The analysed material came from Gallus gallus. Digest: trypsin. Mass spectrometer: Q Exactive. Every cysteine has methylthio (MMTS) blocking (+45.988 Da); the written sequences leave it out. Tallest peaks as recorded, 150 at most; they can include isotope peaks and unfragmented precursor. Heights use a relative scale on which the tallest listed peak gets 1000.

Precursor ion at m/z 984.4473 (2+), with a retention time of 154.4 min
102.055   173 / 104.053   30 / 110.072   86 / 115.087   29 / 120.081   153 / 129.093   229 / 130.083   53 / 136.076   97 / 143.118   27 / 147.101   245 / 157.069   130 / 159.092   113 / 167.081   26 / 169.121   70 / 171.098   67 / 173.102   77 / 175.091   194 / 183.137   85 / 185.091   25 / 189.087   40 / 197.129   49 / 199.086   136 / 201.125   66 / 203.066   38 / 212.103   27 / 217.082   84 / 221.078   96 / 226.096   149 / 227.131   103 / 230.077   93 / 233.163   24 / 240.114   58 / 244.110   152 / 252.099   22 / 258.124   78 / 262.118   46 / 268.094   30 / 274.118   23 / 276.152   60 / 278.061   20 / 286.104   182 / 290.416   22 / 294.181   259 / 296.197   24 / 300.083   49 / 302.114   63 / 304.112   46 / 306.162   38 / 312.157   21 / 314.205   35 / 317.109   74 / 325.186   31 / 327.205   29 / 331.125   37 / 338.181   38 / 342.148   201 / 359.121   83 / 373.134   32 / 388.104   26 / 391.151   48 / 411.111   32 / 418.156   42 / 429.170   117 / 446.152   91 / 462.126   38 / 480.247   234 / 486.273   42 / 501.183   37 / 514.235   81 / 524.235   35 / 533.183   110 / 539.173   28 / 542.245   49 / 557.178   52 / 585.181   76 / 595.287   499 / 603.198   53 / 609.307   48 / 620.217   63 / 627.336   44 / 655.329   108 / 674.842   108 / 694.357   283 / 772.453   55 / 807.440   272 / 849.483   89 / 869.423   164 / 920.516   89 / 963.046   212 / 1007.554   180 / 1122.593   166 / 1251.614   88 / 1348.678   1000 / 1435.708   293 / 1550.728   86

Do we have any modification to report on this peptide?
None.

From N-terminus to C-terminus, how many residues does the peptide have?
A total of 17 residues.

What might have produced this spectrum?
  SSENDSPEDSLLVDWFK (0.99)

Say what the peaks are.
294.181 = y2+; 595.287 = y4+; 694.357 = y5+; 807.440 = y6+; 920.516 = y7+; 1007.554 = y8+; 1251.614 = y10+; 1348.678 = y11+; 674.842 = y11++; 1435.708 = y12+; 1550.728 = y13+; 304.112 = b3+; 418.156 = b4+; 533.183 = b5+; 620.217 = b6+; 286.104 = b3-H2O+; 167.081 = internal SP-H2O; 185.091 = internal SP; 189.087 = internal SE-CO; 201.125 = internal SL; 203.066 = internal DS; 217.082 = internal SE; 230.077 = internal ND; 274.118 = internal DW-CO; 296.197 = internal SLL-H2O; 302.114 = internal DW; 314.205 = internal SLL; 317.109 = internal NDS; 331.125 = internal SEN; 359.121 = internal END; 446.152 = internal SEND; 542.245 = internal PEDSL; 655.329 = internal PEDSLL; 102.055 = E immonium; 120.081 = F immonium; 159.092 = W immonium

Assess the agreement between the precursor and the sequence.
Computed m/z 984.4471, giving +0.2 ppm error.